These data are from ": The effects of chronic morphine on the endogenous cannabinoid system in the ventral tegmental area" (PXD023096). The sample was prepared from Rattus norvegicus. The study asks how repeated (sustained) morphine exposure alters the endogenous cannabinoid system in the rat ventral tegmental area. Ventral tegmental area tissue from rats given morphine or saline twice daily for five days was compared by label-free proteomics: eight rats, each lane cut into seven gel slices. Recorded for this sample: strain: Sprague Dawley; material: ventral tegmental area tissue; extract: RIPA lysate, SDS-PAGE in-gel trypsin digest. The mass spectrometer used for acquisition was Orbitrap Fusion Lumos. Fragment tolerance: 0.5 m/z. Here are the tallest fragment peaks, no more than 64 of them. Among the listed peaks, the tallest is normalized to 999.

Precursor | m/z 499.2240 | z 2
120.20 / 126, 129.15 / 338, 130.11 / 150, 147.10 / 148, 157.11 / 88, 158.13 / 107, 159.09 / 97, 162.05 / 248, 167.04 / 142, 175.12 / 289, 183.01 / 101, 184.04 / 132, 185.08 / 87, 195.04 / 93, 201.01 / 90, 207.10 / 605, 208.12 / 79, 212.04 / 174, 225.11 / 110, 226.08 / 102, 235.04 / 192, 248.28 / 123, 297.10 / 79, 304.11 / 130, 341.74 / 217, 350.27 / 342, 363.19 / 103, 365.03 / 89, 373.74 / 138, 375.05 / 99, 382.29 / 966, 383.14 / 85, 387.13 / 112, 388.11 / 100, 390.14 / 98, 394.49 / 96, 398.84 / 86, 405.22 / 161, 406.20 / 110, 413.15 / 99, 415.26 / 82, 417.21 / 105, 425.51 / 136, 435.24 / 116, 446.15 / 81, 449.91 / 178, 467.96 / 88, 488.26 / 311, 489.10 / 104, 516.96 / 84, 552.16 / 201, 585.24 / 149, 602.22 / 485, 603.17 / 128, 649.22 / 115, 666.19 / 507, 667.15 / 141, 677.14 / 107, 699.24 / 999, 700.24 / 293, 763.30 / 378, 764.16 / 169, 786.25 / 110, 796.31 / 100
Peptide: FSPNM[+15.9949]TER - 0.99
Modifications: oxidation on M5
Calculated monoisotopic mass: 996.4335 Da
Explained intensity: 35%
Protein match: Phosphatidylinositol 4-kinase alpha (Pi4ka, O08662)
Position in protein: 2055-2062
Observed mass: 996.433 Da
Residues the ladder does not order: F1-S2, T6-E7
Assignments: 157.11 -> y1-H2O, 175.12 -> y1, 207.10 -> a2, 235.04 -> b2, 297.10 -> b5++, 304.11 -> y2 or a3, 382.29 -> y6++, 387.13 -> y3-H2O, 405.22 -> y3, 446.15 -> b4, 552.16 -> y4, 649.22 -> y5-NH3, 666.19 -> y5, 667.15 -> y5 iso1, 763.30 -> y6, 764.16 -> y6 iso1